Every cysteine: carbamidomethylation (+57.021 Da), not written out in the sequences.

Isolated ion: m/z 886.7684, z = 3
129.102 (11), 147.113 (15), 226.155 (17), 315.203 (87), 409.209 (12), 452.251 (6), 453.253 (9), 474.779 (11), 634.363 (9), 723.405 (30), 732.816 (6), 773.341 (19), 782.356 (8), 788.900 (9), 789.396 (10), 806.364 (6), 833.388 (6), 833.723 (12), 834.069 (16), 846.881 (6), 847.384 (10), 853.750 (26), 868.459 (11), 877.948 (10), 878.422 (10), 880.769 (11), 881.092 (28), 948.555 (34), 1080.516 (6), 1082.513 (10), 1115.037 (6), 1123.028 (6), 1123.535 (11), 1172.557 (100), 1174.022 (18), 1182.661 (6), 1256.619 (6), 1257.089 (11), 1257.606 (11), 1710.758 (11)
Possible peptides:
  VPASPTREEDSCFSFPKPPVDPAK, 0.90
Modifications: only the fixed ones | Chemical formula: C118H180N30O38S | Calculated monoisotopic mass: 2657.2796 Da | Precursor mass error: +1.4 ppm | Explained intensity: 76% | Cleavages seen: 10 of 23 | Stretches of unproven order: P2-P5, T6-D10, S11-F13, P16-K17, P18-V20, P22-A23
Labelled peaks: 129.102 = y1-18, 147.113 = y1, 226.155 = PK internal, 315.203 = y3, 409.209 = PPVD internal, 452.251 = b5, 474.779 = y9(2+), 723.405 = y7, 773.341 = b14-18(2+), 782.356 = b14(2+), 788.900 = y14(2+), 789.396 = y14(2+) 13C, 846.881 = b15-18(2+), 847.384 = b15-18(2+) 13C, 853.750 = y23(3+), 880.769 = parent-18(3+), 881.092 = parent-17(3+), 948.555 = y9, 1082.513 = b10, 1115.037 = b20(2+), 1172.557 = b21(2+), 1182.661 = y11, 1256.619 = b23(2+), 1710.758 = b15

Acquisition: Fragmentation: HCD. No biological sample was used; the peptides were synthesised.